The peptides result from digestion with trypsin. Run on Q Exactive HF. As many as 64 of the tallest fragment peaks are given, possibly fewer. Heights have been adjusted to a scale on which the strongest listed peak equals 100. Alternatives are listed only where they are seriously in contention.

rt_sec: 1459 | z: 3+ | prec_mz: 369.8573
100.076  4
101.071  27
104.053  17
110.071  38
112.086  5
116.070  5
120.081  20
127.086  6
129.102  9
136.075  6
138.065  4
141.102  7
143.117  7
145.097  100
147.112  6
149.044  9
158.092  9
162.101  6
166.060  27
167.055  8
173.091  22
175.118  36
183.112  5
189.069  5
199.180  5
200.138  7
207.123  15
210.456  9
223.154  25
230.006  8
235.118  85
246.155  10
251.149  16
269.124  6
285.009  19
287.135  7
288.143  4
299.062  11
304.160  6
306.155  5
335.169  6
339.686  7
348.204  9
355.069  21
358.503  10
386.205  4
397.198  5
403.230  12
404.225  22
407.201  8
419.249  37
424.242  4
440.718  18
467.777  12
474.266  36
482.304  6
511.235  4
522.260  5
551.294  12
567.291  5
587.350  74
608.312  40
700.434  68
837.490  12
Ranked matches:
* NLSDRFEAR (prob. 0.90)
Modifications: none | Formula: C46H74N16O16 | Theoretical neutral mass: 1106.5469 Da | Error: +2.9 ppm | Backbone bonds with an ion: 6 of 8 | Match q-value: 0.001 | Residues whose order the peaks leave open: N1-L2, F6-E7
Marked peaks: 112.086 [imm R-NH3] | 120.081 [imm F] | 158.092 [y1-NH3+] | 175.118 [y1+] | 200.138 [a2+] | 246.155 [y2+] | 339.686 [y5++] | 397.198 [y6++] | 440.718 [y7++] | 522.260 [y4+]
Likely co-fragmented peptide: TAPHIIAVER/3 at m/z 369.55, with 173.091 [b2+] | 304.160 [y2+] | 403.230 [y3+] | 407.201 [b4+] | 474.266 [y4+] | 587.350 [y5+] | 700.434 [y6+] | 837.490 [y7+]